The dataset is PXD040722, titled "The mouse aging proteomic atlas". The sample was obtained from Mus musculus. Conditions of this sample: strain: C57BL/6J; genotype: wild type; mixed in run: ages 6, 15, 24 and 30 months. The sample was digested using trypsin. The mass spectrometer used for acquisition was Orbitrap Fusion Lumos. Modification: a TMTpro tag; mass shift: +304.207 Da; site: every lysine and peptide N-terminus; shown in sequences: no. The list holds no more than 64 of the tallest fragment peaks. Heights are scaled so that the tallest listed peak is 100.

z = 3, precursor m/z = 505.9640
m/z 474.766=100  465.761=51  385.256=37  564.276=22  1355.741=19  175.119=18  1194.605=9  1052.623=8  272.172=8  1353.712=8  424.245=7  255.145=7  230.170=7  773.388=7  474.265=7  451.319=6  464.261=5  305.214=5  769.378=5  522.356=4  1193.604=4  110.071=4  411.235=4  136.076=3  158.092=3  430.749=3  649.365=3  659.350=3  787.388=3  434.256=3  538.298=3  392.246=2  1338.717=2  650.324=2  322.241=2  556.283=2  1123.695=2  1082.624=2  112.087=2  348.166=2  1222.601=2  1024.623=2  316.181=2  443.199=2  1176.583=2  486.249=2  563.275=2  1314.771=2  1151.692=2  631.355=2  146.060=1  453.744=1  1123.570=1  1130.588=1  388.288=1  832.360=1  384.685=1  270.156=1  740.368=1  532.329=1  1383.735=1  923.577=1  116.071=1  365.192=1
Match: EKGEVW(+3.99)R, probability 40%; alternatively something unlisted, probability 60%
Peaks accounted for:
mz,ion
175.119,y1
365.192,y2
464.261,y3
650.324,y5
1082.624,y6
434.256,b1
923.577,b3
1052.623,b4
1151.692,b5
158.092,y1-NH3
348.166,y2-NH3
1024.623,a4
1123.695,a5
112.087,imm. R-NH3
305.214,cleaved tag